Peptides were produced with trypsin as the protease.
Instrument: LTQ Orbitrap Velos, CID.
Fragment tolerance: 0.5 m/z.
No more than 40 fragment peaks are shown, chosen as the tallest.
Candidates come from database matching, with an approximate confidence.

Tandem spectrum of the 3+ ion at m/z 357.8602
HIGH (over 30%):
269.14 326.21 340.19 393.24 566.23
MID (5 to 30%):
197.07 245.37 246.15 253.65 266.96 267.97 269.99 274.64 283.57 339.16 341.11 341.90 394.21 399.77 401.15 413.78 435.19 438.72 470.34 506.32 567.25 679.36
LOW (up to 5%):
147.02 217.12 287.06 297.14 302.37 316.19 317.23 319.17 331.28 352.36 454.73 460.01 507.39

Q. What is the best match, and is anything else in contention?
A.
1) YRDMLFVK [99%]

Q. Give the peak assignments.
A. y1 at 147.02; y2 at 246.15; y3 at 393.24; y3 2+ at 197.07; y4 at 506.32; y4 2+ at 253.65; y5 2+ at 319.17; b3 at 435.19; b4 at 566.23; b4 2+ at 283.57; b5 at 679.36; b5 2+ at 340.19; b6 2+ at 413.78; b4-H2O 2+ at 274.64; b5-H2O 2+ at 331.28; y3 13C at 394.21; y4 13C at 507.39; b4 13C at 567.25

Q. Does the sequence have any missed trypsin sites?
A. 1, namely after R2.

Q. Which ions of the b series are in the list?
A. b3, b4, b5 and b6.

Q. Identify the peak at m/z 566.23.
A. mz=566.23; ion=b4; description=the first 4 residues (YRDM), charge 1+